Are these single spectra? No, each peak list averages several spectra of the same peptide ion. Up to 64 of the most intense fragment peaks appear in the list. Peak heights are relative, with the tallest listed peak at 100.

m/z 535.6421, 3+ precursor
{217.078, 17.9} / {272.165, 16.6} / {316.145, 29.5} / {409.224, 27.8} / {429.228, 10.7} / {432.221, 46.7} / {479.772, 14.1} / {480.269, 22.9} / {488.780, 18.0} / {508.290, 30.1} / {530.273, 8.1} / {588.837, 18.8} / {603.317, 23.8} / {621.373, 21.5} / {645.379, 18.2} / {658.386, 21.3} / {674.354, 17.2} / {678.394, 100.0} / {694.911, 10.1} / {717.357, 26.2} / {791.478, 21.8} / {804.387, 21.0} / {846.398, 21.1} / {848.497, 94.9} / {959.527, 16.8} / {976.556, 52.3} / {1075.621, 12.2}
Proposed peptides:
* TDVLTVQGLGLVHPR - confident, 99%
Modifications: none
Chemical formula: C71H121N21O21
Explained intensity: 74%
Backbone bonds with an ion: 12 of 14
Identified fragments: 217.078 -> b2 | 272.165 -> y2 | 316.145 -> b3 | 409.224 -> y3 | 429.228 -> b4 | 480.269 -> y9-17^2 | 488.780 -> y9^2 | 508.290 -> y4 | 530.273 -> b5 | 588.837 -> y11^2 | 621.373 -> y5 | 645.379 -> y12^2 | 678.394 -> y6 | 694.911 -> y13^2 | 791.478 -> y7 | 848.497 -> y8 | 959.527 -> y9-17 | 976.556 -> y9 | 1075.621 -> y10

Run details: Biological source: Zea mays. MS/MS fragmentation: CID.